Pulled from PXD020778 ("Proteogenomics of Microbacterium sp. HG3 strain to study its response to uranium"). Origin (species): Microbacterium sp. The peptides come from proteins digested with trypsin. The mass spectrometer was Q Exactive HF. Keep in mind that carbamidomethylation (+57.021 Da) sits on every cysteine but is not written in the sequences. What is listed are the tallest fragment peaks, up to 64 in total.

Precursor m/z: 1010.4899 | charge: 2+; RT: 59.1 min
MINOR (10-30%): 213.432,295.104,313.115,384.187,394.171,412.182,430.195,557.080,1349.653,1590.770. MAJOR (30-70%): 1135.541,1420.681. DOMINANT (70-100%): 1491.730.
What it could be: {"EGGSVVAADVSTEGLDDTVAK": "90%"}
PTMs: none; Elemental formula: C83H138N22O36; Observed mass: 2018.965 Da; Stretches of unproven order: E1-V5, D9-V10, S11-K21
Explained peaks: 313.115 (b4-18) | 412.182 (b5-18) | 430.195 (b5) | 1135.541 (y11) | 1349.653 (y13) | 1420.681 (y14) | 1491.730 (y15) | 1590.770 (y16)